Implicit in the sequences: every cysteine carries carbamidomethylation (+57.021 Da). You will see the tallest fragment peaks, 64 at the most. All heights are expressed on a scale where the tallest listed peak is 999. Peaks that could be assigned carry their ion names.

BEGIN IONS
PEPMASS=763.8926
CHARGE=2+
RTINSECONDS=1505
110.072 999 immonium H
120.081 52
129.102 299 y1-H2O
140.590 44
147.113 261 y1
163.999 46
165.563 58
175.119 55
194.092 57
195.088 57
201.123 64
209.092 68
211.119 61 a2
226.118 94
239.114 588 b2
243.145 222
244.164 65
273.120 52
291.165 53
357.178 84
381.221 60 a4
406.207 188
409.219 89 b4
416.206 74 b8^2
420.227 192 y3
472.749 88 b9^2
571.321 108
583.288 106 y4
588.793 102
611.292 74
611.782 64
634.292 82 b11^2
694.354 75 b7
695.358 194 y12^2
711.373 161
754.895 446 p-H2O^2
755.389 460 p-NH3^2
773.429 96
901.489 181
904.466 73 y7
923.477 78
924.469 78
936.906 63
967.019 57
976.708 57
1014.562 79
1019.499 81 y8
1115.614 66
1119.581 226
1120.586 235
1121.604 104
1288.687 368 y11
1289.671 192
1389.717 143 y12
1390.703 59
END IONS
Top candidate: HTGLVDAHLYCLK
Confidence in the match: 0.99
Theoretical neutral mass: 1525.7711 Da
Error: -0.3 ppm
Share of listed intensity explained: 59%
Bond coverage: 11 of 12
Protein match: Translation initiation factor eIF2B subunit gamma (EIF2B3, Q9NR50)
Measured neutral mass: 1525.771 Da
Order not shown by the fragments: G3-L4

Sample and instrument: Biological source: Homo sapiens. Sample details: run type: fraction series; strain: Hep3B; material: cells; health: hepatocellular carcinoma; method: Q Exactive, data-dependent LC-MS/MS; fraction: fraction 8. Acquired with HCD fragmentation.